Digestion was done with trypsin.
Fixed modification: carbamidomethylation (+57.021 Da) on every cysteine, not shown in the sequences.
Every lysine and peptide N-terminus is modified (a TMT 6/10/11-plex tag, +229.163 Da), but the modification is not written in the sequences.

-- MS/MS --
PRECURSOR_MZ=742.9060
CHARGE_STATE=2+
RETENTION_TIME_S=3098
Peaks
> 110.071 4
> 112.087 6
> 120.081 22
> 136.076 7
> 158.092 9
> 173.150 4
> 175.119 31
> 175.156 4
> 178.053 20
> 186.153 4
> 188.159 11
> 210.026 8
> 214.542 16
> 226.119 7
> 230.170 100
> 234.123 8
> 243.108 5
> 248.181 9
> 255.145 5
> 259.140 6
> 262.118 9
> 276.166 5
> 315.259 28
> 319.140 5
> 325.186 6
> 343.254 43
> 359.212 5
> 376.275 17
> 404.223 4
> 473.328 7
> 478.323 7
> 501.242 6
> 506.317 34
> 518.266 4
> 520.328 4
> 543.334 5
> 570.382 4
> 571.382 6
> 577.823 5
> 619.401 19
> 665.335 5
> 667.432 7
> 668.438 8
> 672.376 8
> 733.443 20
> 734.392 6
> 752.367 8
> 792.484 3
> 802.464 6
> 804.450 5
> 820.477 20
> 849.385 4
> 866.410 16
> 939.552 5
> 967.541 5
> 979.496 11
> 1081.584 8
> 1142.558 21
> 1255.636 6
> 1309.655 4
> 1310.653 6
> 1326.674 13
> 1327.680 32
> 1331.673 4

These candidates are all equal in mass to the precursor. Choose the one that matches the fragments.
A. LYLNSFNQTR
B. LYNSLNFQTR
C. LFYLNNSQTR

(A)
Looking at matched b and y ions, we get 16 for A, 10 for B and 6 for C.

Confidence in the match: 99%
Fragment ions: imm R-NH3 112.087; imm F 120.081; imm Y 136.076; y1-NH3 158.092; y1 175.119; cleaved tag 230.170; FN-CO internal 234.123; NQ internal 243.108; y2-NH3 259.140; FN internal 262.118; y2 276.166; a1 315.259; b1 343.254; y3 404.223; a2 478.323; y4-NH3 501.242; b2 506.317; y4 518.266; b3 619.401; y5 665.335; b4 733.443; parent-NH3++ 734.392; y6 752.367; a5 792.484; b5-H2O 802.464; b5 820.477; y7-NH3 849.385; y7 866.410; a6 939.552; b6 967.541; y8 979.496; b7 1081.584; y9 1142.558